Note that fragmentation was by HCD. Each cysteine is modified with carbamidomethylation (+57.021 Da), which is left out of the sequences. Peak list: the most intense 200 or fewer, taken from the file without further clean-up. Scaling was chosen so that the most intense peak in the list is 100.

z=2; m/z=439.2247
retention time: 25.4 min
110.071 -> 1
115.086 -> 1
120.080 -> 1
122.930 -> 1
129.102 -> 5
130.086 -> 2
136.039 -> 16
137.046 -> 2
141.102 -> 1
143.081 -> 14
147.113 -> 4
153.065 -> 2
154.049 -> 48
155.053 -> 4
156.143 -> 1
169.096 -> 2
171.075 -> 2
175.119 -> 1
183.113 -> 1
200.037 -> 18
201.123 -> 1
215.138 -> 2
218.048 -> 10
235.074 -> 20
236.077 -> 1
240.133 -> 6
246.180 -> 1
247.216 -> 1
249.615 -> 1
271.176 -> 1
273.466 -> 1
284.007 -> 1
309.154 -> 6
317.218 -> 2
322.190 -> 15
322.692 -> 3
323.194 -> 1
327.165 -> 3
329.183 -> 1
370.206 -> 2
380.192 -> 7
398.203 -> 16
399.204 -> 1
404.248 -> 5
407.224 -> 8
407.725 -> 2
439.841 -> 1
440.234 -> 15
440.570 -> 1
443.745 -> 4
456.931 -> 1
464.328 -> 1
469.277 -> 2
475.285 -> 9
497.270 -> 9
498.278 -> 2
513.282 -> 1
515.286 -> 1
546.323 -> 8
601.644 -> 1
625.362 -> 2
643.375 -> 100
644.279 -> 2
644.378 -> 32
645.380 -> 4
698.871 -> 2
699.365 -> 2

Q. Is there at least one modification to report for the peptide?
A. Yes, this peptide has oxidation on M2.

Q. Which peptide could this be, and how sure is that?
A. SM(ox)PAASAVK
Match probability: 99%

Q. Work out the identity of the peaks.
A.
| m/z | ion |
|---|---|
| 115.086 | int(AA-CO) |
| 129.102 | y1-H2O |
| 130.086 | y1-NH3 |
| 141.102 | int(PA-CO) |
| 143.081 | int(AA) |
| 147.113 | y1 |
| 169.096 | int(PA) |
| 171.075 | b2-CH4SO |
| 235.074 | b2 |
| 236.077 | b2 M+1 |
| 240.133 | int(PAA) |
| 246.180 | y2 |
| 317.218 | y3 |
| 322.190 | y7^2+ |
| 322.692 | y7^2+ M+1 |
| 323.194 | y7^2+ M+2 |
| 327.165 | int(PAAS) |
| 329.183 | int(ASAV) |
| 398.203 | int(PAASA) |
| 399.204 | int(PAASA) M+1 |
| 404.248 | y4 |
| 407.224 | precursor-CH4SO^2+ |
| 407.725 | precursor-CH4SO^2+ M+1 |
| 475.285 | y5 |
| 497.270 | int(PAASAV) |
| 498.278 | int(PAASAV) M+1 |
| 546.323 | y6 |
| 625.362 | y7-H2O |
| 643.375 | y7 |
| 644.378 | y7 M+1 |
| 645.380 | y7 M+2 |